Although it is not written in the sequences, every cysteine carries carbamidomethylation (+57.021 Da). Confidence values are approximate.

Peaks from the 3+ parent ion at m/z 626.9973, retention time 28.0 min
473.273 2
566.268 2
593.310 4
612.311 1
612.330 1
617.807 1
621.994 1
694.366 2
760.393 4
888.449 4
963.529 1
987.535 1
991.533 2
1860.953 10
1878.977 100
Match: RDFFKPTVQDGNSVLR (90%)
Formula: C83H131N25O25 | Explained intensity: 88% | Organism: Caulobacter vibrioides | Termini: one end was not made by the enzyme
Assignments:
ion	m/z
b(4)	566.268
y(11)^2	593.310
b(10)^2	617.807
b(5)	694.366
y(7)	760.393
y(8)	888.449
y(9)	987.535
b(8)	991.533
p	1878.977

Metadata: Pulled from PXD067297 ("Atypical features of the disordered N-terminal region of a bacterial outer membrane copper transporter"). Sample species: Caulobacter vibrioides NA1000. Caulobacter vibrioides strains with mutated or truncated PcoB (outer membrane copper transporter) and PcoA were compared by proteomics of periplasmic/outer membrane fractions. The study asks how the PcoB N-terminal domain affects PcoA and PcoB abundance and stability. Conditions of this sample: strain: NA1000; medium: PYE. Proteins were cut into peptides with trypsin. Mass spectrometer used: timsTOF Pro.